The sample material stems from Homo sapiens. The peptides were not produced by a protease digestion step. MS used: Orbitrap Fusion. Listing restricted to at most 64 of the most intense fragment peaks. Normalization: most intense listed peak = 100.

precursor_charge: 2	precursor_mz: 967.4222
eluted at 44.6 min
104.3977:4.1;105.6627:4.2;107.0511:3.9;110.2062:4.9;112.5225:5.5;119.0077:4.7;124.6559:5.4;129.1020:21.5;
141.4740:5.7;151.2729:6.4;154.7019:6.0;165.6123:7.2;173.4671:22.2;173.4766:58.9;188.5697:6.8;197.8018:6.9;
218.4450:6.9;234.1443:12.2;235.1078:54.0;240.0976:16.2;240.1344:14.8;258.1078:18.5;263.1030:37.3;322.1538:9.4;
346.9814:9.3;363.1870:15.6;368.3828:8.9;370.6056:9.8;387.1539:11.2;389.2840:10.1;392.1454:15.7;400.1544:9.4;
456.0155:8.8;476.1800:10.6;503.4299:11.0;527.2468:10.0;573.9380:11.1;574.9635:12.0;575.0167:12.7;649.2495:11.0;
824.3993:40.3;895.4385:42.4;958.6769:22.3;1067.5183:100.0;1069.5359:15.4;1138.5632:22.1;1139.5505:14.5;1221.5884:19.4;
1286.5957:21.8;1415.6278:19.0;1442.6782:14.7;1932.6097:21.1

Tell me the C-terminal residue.
It is serine (S).

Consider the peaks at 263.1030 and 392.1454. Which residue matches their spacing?
Gap 129.0424: glutamate (E), residue mass 129.0426.

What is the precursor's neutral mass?
M = (m/z − 1.00728) × 2 = 1932.830 Da.

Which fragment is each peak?
234.1443 [y2+], 235.1078 [a2+], 240.0976 [int(EQ-H2O)], 258.1078 [int(EQ)], 263.1030 [b2+], 363.1870 [y3+], 387.1539 [int(EQE)], 392.1454 [b3+], 476.1800 [int(QEM(+15.99)A)], 649.2495 [b5+], 824.3993 [y8+], 895.4385 [y9+], 1067.5183 [y11+], 1138.5632 [y12+], 1221.5884 [y13-CH4SO+]

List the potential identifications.
DFEQEM(+15.99)ATAASSSSLEKS
How sure: 0.99
Also possible: n/a

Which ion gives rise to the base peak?
m/z 1067.5183 is labelled y11+, which refers to the last 11 residues (TAASSSSLEKS), charge 1+.

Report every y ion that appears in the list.
y2, y3, y8, y9, y11 and y12.

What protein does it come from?
Actin, cytoplasmic 2 (ACTG1, P63261), residues 222 to 239 (not unique: other genes encoding it, 2).

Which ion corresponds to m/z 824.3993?
m/z 824.3993 is labelled y8+, which refers to the last 8 residues (SSSSLEKS), charge 1+.